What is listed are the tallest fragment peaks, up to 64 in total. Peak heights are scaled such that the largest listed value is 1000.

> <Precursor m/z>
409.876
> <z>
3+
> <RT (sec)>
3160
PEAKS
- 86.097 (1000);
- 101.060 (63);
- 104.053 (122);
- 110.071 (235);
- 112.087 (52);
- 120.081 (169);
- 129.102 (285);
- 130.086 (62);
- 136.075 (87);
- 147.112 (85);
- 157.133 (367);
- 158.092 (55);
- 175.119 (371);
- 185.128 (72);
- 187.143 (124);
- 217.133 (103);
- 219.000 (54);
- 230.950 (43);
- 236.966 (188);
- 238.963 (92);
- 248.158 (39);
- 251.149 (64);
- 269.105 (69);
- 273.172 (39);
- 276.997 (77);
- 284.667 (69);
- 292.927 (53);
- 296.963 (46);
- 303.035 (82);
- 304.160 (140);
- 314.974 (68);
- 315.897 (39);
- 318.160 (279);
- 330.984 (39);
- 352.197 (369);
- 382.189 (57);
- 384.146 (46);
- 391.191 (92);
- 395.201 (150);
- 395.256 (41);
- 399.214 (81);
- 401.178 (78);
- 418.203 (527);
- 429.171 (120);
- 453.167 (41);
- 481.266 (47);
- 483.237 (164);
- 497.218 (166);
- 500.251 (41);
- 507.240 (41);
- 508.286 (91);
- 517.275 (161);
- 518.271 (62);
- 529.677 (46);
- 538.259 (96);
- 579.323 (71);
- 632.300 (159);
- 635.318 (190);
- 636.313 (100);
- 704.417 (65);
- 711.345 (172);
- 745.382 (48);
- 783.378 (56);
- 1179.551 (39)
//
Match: TIHMIDVNER (confidence 99%)
Modified residues: none
Molecular formula: C51H86N16O17S
Calculated mass: 1226.6078 Da
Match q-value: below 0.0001
Observed mass: 1226.606 Da
Stretches of unproven order: T1-I2
Explained peaks:
mz,ion
86.097,immonium L/I
418.203,y3
175.119,y1
352.197,b3
110.071,immonium H
711.345,b6
497.218,int(HMID)
483.237,b4
517.275,y4
632.300,y5
304.160,y2
187.143,a2
104.053,immonium M
401.178,y3-NH3
269.105,int(HM)
251.149,int(IH)
382.189,int(IHM)
158.092,y1-NH3
112.087,immonium R-NH3
745.382,y6
500.251,y4-NH3
507.240,y8++

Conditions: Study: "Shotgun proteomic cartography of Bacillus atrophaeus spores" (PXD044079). The sample was taken from Bacillus atrophaeus ATCC 9372. Experimental condition: strain: ATCC 9372; material: spores; extract: SDS-PAGE single band, trypsin digest. The proteins were cleaved with trypsin. Run on Q Exactive HF.